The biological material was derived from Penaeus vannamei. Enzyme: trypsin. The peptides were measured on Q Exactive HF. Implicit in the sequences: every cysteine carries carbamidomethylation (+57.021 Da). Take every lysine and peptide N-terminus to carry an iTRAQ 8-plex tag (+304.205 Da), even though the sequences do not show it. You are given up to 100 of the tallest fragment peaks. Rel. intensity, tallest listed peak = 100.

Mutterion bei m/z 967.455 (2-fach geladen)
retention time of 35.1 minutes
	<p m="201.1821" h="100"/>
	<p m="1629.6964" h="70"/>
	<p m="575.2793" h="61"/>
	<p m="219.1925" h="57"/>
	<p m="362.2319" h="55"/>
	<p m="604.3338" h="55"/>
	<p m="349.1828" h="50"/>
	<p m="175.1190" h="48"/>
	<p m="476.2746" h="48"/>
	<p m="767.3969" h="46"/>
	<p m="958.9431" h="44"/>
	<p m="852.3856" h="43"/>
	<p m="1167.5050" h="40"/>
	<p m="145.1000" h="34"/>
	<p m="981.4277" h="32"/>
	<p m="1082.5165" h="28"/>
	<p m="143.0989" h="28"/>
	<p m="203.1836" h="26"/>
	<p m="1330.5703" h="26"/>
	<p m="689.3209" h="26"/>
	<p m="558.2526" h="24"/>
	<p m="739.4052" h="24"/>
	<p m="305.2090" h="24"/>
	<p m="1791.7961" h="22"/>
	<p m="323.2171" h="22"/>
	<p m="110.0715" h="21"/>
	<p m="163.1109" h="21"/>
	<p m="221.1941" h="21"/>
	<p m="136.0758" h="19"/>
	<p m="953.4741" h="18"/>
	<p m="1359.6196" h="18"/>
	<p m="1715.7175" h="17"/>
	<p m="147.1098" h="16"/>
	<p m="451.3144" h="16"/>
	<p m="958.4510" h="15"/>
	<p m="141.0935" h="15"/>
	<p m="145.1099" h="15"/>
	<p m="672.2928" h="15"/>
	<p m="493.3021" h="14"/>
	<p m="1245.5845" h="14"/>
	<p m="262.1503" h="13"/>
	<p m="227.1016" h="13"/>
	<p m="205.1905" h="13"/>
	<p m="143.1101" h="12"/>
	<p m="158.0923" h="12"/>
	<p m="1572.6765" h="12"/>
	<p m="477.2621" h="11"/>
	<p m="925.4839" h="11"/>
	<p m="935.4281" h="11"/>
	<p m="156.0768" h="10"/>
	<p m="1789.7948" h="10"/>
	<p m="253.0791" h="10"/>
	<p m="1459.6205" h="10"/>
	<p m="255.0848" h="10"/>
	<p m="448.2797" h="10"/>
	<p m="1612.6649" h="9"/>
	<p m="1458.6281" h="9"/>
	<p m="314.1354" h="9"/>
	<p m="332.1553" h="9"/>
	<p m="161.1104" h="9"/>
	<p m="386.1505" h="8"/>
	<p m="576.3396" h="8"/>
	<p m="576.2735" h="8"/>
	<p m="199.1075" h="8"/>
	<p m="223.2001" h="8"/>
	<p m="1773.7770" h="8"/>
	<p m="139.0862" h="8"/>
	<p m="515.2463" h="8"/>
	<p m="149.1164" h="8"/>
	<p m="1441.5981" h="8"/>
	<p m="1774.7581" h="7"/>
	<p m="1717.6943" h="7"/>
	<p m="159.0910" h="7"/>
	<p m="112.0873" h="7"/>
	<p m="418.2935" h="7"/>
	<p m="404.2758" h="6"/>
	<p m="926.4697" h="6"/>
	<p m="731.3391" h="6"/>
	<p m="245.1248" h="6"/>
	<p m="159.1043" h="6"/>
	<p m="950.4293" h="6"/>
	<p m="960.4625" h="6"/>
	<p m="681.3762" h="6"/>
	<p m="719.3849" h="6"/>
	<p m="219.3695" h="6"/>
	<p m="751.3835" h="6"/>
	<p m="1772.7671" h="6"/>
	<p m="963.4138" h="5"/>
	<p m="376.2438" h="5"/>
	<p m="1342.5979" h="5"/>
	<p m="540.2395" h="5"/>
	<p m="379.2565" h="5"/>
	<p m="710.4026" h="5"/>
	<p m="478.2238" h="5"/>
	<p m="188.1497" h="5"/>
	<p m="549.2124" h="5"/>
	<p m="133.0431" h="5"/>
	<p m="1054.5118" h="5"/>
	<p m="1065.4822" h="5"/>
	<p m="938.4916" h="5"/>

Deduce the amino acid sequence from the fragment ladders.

The 2+ precursor at m/z 967.455 corresponds to a neutral mass of 1932.895 Da.

y series, C-terminal end first, starting from the mass of water plus a proton (19.018):
y1 175.1190: +156.1012 = R
y2 262.1503: +87.0313 = S
y3 349.1828: +87.0325 = S
y4 478.2238: +129.0410 = E
y5 575.2793: +97.0555 = P
y6 689.3209: +114.0416 = N
y7 852.3856: +163.0647 = Y
y8 981.4277: +129.0421 = E
y9 1167.5050: +186.0773 = W
y10 1330.5703: +163.0653 = Y
y11 1458.6281: +128.0578 = Q
y12 1572.6765: +114.0484 = N
Interval from the last y ion to the full peptide (MH+): 361.23 = G with the terminal +304.21

In the b series, reading runs from the N-terminus and begins at a proton (1.007):
b1 362.2319: +361.2246 = G with the terminal +304.21
b2 476.2746: +114.0427 = N
b3 604.3338: +128.0592 = Q
b4 767.3969: +163.0631 = Y
b5 953.4741: +186.0772 = W
b6 1082.5165: +129.0424 = E
b7 1245.5845: +163.0680 = Y
b8 1359.6196: +114.0351 = N

Record: peptide GNQYWEYNPESSR, matched; mass 1932.891 Da, calculated.

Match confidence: 0.99
What each peak is: y5 (575.2793), b1 (362.2319), b3 (604.3338), y3 (349.1828), y1 (175.1190), b2 (476.2746), b4 (767.3969), parent-NH3++ (958.9431), y7 (852.3856), y9 (1167.5050), y8 (981.4277), b6 (1082.5165), y10 (1330.5703), y6 (689.3209), y5-NH3 (558.2526), a4 (739.4052), immonium Y (136.0758), b5 (953.4741), b8 (1359.6196), parent-H2O++ (958.4510), y6-NH3 (672.2928), b7 (1245.5845), y2 (262.1503), PE internal (227.1016), y1-NH3 (158.0923), y12 (1572.6765), a5 (925.4839), y11 M+1 (1459.6205), a2 (448.2797), y11 (1458.6281), PES internal (314.1354), y3-NH3 (332.1553), a3 (576.3396), PE-CO internal (199.1075), y11-NH3 (1441.5981), immonium W (159.0910), immonium R-NH3 (112.0873), y2-NH3 (245.1248), y8-H2O (963.4138), b8-NH3 (1342.5979), y4 (478.2238), b6-NH3 (1065.4822)